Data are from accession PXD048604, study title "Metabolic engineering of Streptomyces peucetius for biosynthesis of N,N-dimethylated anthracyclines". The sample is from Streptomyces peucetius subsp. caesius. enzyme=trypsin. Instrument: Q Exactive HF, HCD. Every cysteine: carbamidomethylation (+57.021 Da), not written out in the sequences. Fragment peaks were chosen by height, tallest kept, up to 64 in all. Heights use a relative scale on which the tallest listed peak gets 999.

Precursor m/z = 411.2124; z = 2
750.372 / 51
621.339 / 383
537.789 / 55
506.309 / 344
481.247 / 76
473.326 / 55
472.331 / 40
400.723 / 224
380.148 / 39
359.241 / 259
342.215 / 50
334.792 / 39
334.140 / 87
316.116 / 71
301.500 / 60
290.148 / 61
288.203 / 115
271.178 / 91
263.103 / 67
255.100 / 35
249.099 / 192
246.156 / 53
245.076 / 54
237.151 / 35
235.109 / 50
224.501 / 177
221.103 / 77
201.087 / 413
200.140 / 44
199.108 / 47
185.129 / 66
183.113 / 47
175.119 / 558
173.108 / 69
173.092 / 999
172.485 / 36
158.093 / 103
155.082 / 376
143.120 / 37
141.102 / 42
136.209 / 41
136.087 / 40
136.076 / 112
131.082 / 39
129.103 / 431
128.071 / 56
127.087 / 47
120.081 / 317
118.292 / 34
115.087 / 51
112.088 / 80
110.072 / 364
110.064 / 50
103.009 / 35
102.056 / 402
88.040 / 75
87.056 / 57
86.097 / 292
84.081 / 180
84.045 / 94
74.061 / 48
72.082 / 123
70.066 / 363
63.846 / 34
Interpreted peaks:
* 84.045 = immonium E-H2O
* 86.097 = immonium L/I
* 88.040 = immonium D
* 102.056 = immonium E
* 112.088 = immonium R-NH3
* 120.081 = immonium F
* 158.093 = y1-NH3
* 173.092 = a2
* 175.119 = y1
* 185.129 = int(AL)
* 201.087 = b2
* 235.109 = int(DF-CO)
* 245.076 = int(ED)
* 263.103 = int(DF)
* 271.178 = y2-NH3
* 288.203 = y2
* 316.116 = b3
* 334.140 = int(DFA)
* 342.215 = y3-NH3
* 359.241 = y3
* 506.309 = y4
* 621.339 = y5
* 750.372 = y6
Potential peptides: {"AEDFALR": "99%"}
Molecular formula: C36H56N10O12 | Precursor error: +2.8 ppm | Intensity explained: 56% | Cleavages seen: 6 of 6 | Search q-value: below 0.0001 | Observed mass: 820.410 Da | Residues the ladder does not order: none